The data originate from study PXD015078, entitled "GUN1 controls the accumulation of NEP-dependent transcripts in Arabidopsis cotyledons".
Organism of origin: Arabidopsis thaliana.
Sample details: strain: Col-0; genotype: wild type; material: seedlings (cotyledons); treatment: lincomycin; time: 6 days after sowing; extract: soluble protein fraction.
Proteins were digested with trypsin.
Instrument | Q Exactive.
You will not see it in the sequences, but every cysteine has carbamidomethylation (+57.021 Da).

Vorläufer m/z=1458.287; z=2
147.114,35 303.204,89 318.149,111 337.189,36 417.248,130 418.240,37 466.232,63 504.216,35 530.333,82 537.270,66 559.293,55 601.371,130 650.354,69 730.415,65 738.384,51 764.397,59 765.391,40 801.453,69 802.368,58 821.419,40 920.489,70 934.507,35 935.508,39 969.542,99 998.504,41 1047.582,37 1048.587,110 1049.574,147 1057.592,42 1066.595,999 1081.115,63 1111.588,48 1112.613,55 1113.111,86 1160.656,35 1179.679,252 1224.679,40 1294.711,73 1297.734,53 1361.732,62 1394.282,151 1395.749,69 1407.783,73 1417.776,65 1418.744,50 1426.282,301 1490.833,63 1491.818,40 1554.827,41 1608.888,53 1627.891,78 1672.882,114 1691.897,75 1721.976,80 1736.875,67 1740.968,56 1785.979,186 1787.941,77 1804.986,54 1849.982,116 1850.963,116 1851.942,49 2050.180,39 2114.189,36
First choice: GIM(+15.99)LGADQPVILHM(+15.99)LDIPPAAEALNGVK (0.99)
Modifications: oxidation on M3 and oxidation on M14 | Elemental formula: C129H215N33O39S2 | Calculated mass: 2914.5296 Da | Bonds covered: 19 of 27 | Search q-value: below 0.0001
Fragment assignments: y1 147.114, y3 303.204, b3 318.149, int(PPAA) 337.189, y4 417.248, int(PPAAE) 466.232, y5 530.333, int(PPAAEA) 537.270, b6 559.293, y6 601.371, y7 730.415, b8-CH4SO 738.384, y8 801.453, b10-CH4SO 934.507, b10-CH4SO isotope 935.508, y10 969.542, b10 998.504, y11-H2O 1048.587, y11-NH3 1049.574, y20++ 1057.592, y11 1066.595, b11 1111.588, y21-H2O++ 1112.613, y21-NH3++ 1113.111, y12 1179.679, b12 1224.679, y13 1294.711, b13-CH4SO 1297.734, b13 1361.732, y14 1407.783, precursor-CH4SO++ 1426.282, y15-CH4SO 1490.833, y15 1554.827, y16-CH4SO 1627.891, b16-CH4SO 1672.882, y16 1691.897, b16 1736.875, y17-CH4SO 1740.968, y17-NH3 1787.941, y17 1804.986, b17 1849.982, y20-CH4SO 2050.180, y20 2114.189